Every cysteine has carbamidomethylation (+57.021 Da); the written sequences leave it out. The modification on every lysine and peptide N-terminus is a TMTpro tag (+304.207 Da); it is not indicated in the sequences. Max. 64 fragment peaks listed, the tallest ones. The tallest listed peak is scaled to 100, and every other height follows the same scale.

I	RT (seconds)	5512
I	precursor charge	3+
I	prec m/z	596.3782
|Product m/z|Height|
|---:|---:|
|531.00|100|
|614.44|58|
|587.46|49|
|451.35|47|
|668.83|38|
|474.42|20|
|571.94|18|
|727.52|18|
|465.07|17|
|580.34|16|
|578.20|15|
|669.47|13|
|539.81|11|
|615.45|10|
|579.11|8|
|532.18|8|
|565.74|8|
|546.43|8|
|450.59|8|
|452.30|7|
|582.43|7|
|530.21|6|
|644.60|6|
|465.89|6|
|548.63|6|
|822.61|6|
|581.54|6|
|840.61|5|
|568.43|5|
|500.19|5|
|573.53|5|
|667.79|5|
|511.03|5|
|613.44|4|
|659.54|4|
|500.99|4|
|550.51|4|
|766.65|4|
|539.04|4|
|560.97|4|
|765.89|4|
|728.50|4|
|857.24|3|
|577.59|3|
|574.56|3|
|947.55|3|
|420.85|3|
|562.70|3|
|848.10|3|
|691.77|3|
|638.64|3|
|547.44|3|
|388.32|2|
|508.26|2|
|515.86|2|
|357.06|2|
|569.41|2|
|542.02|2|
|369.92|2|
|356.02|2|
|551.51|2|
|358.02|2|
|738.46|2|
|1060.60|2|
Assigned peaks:
  451.35 y1
  452.30 y1 isotope
  474.42 b6++
  531.00 b7++
  587.46 b8++
  614.44 y2
  615.45 y2 isotope
  668.83 b9++
  727.52 y3
  728.50 y3 isotope
  840.61 y4
  947.55 b6
  1060.60 b7
Best candidate: SIVETILIYK (probable)
Modifications: only the fixed ones; Molecular formula: C72[13C]14H145N13[15N]4O22; Precursor error: +1.5 ppm; Matched intensity: 56%; Cleavages seen: 4 of 9; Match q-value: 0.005

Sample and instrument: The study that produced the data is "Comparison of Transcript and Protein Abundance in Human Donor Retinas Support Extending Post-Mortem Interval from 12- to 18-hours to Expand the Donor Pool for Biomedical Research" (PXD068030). The sample was obtained from Homo sapiens. Recorded for this sample: material: retina (macular punch inferior to fovea); mixed in multiplex: post-mortem interval 12 h and 18 h, 7 donors; fraction: high pH fraction 34% acetonitrile. For digestion, trypsin was used. The fragmentation method was CID, and the measurements were made on Orbitrap Eclipse. Fragment m/z values are accurate only to about 0.5.